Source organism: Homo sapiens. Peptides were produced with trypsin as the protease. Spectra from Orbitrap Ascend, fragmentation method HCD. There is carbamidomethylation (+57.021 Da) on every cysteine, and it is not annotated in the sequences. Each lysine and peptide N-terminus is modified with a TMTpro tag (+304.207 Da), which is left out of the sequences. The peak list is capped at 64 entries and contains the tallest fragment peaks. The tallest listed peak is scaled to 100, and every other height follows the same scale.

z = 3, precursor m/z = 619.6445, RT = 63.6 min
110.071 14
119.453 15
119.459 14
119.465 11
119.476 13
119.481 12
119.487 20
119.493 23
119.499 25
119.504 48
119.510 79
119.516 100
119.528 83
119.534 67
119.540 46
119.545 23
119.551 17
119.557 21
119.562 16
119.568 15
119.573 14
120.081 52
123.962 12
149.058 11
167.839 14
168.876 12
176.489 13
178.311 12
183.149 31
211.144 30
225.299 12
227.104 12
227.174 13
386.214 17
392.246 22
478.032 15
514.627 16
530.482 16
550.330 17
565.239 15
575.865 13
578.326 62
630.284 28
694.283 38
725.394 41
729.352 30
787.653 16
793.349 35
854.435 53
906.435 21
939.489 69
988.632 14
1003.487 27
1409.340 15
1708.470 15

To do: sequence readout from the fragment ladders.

The 3+ precursor ion, m/z 619.6445, has neutral mass 1855.912 Da.

From a start of water plus a proton (19.018), the y ions read from the C-terminal end:
y? 565.239: +546.221 = a stretch of undetermined residues
y? 694.283: +129.044 = E
y? 793.349: +99.066 = V
y? 906.435: +113.086 = L/I
y? 1003.487: +97.052 = P
Last y ion to MH+: 853.43 = a stretch of undetermined residues

b series, N-terminal end first, starting from the mass of a proton (1.007):
b1 392.246: +391.239 = S with the terminal +304.21
b2 578.326: +186.080 = W
b3 725.394: +147.068 = F
b4 854.435: +129.041 = E

Together the steps give SWFEPLVE<546.221>, with each open stretch written as its mass. Each L may be isoleucine.

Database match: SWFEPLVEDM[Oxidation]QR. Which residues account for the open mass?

- DM[Oxidation]QR: calculated 546.222, observed 546.221
The whole peptide comes to 1855.910 Da, against 1855.912 measured.

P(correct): 99%
Marked peaks:
565.24: y4
694.28: y5
793.35: y6
906.44: y7
1003.49: y8
392.25: b1
578.33: b2
725.39: b3
854.44: b4
386.21: y3-CH4SO
630.28: y5-CH4SO
729.35: y6-CH4SO
939.49: y8-CH4SO
550.33: a2
120.08: immonium F